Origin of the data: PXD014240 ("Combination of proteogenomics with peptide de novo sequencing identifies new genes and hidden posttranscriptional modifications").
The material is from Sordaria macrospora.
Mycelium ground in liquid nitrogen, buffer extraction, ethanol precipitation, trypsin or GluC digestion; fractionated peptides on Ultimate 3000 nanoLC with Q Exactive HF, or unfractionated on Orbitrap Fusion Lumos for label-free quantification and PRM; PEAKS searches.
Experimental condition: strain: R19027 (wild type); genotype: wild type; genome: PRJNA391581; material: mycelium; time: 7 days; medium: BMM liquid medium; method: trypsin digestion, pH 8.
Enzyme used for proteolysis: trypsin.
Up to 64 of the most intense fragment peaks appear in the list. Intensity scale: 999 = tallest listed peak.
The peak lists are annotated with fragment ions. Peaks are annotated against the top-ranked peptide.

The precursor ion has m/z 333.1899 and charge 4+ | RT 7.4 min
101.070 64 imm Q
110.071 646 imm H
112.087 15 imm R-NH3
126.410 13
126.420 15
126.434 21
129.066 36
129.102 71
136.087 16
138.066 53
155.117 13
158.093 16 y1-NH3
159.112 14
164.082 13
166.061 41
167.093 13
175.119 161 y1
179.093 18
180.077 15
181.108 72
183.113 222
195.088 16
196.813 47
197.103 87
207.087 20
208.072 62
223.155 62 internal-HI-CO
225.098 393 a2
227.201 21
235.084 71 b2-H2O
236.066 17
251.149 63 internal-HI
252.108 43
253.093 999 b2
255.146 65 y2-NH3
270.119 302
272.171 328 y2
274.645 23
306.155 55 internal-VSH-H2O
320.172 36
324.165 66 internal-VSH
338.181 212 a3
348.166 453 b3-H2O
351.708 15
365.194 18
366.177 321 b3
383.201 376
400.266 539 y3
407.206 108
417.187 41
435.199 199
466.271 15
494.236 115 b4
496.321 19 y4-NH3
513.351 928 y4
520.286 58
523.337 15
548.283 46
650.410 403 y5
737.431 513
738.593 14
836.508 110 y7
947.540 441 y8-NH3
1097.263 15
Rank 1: HDLQVSHIKPR, very high, 99%
Modifications: none
Elemental formula: C58H96N20O16
Calculated mass: 1328.7313 Da
Error: -0.6 ppm
Share of listed intensity explained: 70%
Cleavages seen: 8 of 10
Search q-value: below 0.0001
Protein's organism: Sordaria macrospora
Precursor neutral mass: 1328.730 Da